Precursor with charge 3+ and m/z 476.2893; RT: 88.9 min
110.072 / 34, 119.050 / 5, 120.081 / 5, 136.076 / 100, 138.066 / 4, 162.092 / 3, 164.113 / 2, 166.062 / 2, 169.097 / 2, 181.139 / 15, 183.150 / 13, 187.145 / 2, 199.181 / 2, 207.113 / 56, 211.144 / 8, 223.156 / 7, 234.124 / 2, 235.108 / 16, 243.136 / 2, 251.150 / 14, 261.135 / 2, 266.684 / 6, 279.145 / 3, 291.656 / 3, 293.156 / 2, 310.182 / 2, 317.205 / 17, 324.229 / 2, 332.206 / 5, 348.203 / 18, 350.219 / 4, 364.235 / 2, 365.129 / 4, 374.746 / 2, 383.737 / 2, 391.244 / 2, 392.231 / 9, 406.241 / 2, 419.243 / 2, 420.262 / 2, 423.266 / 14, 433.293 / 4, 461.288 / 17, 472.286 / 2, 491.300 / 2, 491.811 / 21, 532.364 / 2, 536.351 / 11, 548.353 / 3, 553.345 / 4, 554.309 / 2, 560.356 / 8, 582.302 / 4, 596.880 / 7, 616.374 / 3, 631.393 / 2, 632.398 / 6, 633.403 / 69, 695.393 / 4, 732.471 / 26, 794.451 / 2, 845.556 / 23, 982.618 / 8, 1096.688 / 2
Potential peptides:
#1 YAPLHLVPLIER[Label:13C(6)] | 99%
Mods: a heavy SILAC label on R12; Elemental formula: C62[13C]6H109N17O16; Theoretical neutral mass: 1425.8439 Da; Error: +1.5 ppm; Cleavages seen: 11 of 11; Order not shown by the fragments: none
Annotation:
110.072 / 34 (imm. H), 119.050 / 5 (unassigned), 120.081 / 5 (unassigned), 136.076 / 100 (imm. Y), 138.066 / 4 (unassigned), 162.092 / 3 (unassigned), 164.113 / 2 (y1-NH3), 166.062 / 2 (unassigned), 169.097 / 2 (internal AP), 181.139 / 15 (y1), 183.150 / 13 (internal PL-CO), 187.145 / 2 (unassigned), 199.181 / 2 (unassigned), 207.113 / 56 (a2), 211.144 / 8 (internal PL), 223.156 / 7 (internal LH-CO), 234.124 / 2 (unassigned), 235.108 / 16 (b2), 243.136 / 2 (internal IE), 251.150 / 14 (internal LH), 261.135 / 2 (unassigned), 266.684 / 6 (unassigned), 279.145 / 3 (unassigned), 291.656 / 3 (b5++), 293.156 / 2 (y2-NH3), 310.182 / 2 (y2), 317.205 / 17 (y5++), 324.229 / 2 (internal PLI), 332.206 / 5 (unassigned), 348.203 / 18 (internal PLH), 350.219 / 4 (internal HLV), 364.235 / 2 (internal LHL), 365.129 / 4 (unassigned), 374.746 / 2 (unassigned), 383.737 / 2 (unassigned), 391.244 / 2 (unassigned), 392.231 / 9 (unassigned), 406.241 / 2 (y3-NH3), 419.243 / 2 (internal APLH), 420.262 / 2 (unassigned), 423.266 / 14 (y3), 433.293 / 4 (unassigned), 461.288 / 17 (internal PLHL), 472.286 / 2 (unassigned), 491.300 / 2 (unassigned), 491.811 / 21 (y8++), 532.364 / 2 (unassigned), 536.351 / 11 (y4), 548.353 / 3 (y9++), 553.345 / 4 (unassigned), 554.309 / 2 (a5), 560.356 / 8 (internal PLHLV), 582.302 / 4 (b5), 596.880 / 7 (y10++), 616.374 / 3 (y5-NH3), 631.393 / 2 (unassigned), 632.398 / 6 (y11++), 633.403 / 69 (y5), 695.393 / 4 (b6), 732.471 / 26 (y6), 794.451 / 2 (b7), 845.556 / 23 (y7), 982.618 / 8 (y8), 1096.688 / 2 (unassigned)

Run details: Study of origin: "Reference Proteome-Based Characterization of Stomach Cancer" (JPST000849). This sample is of Homo sapiens origin. Sample details: strain: SNU-1; material: cells; health: stomach cancer; fraction: fraction 7. Enzyme: trypsin. The fragmentation method was HCD, and the measurements were made on Q Exactive.